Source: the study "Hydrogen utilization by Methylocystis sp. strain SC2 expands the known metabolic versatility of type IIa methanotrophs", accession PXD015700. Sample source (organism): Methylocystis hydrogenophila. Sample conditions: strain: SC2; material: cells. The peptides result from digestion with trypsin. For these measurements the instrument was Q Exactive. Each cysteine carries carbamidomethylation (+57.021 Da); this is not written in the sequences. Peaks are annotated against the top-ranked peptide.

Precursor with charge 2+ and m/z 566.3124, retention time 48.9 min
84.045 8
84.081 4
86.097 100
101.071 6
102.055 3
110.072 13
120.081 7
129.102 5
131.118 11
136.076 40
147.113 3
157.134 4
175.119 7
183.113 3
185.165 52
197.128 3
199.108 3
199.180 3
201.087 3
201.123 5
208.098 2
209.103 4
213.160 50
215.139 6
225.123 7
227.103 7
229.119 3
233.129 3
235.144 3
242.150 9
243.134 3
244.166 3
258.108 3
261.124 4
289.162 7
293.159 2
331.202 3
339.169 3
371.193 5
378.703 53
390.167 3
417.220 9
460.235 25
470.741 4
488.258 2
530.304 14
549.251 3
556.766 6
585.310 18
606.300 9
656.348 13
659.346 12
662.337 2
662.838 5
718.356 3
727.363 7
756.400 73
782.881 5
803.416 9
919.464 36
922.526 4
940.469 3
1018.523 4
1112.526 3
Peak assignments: 175.119 = y1, 289.162 = y3, 417.220 = y4, 530.304 = y5, 659.346 = y6, 756.400 = y7, 378.703 = y7++, 919.464 = y8, 460.235 = y8++, 1018.523 = y9, 213.160 = b2, 940.469 = b9-NH3, 185.165 = a2, 199.108 = int PE-CO, 215.139 = int EI-CO, 225.123 = int EI-H2O, 227.103 = int PE, 233.129 = int YP-CO, 242.150 = int IQ, 243.134 = int EI, 261.124 = int YP, 371.193 = int EIQ, 390.167 = int YPE, 84.045 = imm E-H2O, 86.097 = imm L/I, 101.071 = imm Q, 102.055 = imm E, 136.076 = imm Y
Top candidate: IVYPEIQGGR
Match confidence: probable
Modified residues: none
Error: +1.6 ppm
Explained intensity: 75%